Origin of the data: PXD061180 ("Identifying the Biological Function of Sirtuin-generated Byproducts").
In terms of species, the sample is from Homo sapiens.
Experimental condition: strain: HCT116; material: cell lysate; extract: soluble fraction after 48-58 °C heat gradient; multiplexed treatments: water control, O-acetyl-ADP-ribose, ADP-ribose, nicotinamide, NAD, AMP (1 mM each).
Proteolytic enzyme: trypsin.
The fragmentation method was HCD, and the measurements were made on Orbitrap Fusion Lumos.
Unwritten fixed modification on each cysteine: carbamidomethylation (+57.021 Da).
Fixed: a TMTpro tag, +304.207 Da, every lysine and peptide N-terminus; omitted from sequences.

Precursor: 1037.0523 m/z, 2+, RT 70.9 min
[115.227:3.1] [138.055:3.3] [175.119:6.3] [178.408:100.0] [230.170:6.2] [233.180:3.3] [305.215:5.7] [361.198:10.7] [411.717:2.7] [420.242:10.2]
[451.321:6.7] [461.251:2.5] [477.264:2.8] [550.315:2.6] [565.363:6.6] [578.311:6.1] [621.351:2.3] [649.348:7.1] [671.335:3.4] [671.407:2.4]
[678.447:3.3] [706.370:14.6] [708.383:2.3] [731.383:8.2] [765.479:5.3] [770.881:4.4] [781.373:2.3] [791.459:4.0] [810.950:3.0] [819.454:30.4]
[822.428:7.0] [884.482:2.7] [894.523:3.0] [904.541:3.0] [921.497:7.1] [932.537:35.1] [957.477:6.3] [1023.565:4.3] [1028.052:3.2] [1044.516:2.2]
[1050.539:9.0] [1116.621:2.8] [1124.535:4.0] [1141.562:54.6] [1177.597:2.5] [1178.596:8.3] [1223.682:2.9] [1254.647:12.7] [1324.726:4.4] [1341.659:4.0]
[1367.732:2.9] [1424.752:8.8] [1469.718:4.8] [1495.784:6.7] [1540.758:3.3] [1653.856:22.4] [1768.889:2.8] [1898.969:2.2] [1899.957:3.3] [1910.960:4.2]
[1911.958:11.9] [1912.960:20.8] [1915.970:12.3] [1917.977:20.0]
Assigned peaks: y9 at 1141.562 | b7 at 932.537 | b6 at 819.454 | y15 at 1653.856 | b5 at 706.370 | y10 at 1254.647 | y2 at 361.198 | b1 at 420.242 | y12 at 1424.752 | y5 at 731.383 | b4 at 649.348 | y13 at 1495.784 | y7 at 957.477 | y1 at 175.119 | b3 at 578.311 | intact tag at 305.215 | y9-NH3 at 1124.535 | a6 at 791.459 | b15 isotope at 1899.957 | precursor-H2O++ at 1028.052 | a7 at 904.541 | y11 at 1367.732 | b2 at 477.264 | b9 at 1116.621 | a3 at 550.315 | a4 at 621.351 | b15 at 1898.969 | y8 at 1044.516
Suggested sequence: N[Deamidated]GTAGLIPSPELQEWR
Estimated probability: 99%
Mods: deamidation on N1
Error: +1.8 ppm
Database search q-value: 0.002
Source protein: Peripheral plasma membrane protein CASK (CASK, O14936)
Position in protein: 666-681
Taxon: Homo sapiens
Measured neutral mass: 2072.090 Da